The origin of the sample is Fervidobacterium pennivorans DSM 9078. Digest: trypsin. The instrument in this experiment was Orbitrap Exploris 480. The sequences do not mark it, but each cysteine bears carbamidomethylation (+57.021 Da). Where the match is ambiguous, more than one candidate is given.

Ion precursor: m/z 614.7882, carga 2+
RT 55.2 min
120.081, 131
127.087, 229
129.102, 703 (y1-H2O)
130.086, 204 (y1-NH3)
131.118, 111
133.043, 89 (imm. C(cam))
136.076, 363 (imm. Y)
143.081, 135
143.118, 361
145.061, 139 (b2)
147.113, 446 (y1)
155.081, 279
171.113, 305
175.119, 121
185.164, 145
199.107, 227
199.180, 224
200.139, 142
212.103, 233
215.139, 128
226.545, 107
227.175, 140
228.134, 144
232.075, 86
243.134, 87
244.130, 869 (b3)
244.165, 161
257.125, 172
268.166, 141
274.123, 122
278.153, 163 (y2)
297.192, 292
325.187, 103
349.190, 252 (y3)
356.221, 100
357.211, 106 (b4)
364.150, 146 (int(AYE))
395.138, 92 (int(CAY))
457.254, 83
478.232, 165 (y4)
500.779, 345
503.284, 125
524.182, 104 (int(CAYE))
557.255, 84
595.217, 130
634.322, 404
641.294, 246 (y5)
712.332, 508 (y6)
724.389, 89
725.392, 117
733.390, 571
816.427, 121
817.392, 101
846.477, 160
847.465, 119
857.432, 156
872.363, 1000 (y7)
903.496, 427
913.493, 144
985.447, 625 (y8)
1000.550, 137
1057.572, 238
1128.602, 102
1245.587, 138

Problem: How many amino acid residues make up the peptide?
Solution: Number of residues: 11.

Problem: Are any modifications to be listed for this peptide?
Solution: None.

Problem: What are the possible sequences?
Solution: SGVLCAYEAMK, probability 99%
Another precursor seems to contribute: VAGPGLVMEQVK [z=2] - b2 171.113, b3 228.134, b4 325.187, y4 503.284, y5 634.322, y6 733.390, y7 846.477, y8 903.496, y9 1000.550, y10 1057.572, y11 1128.602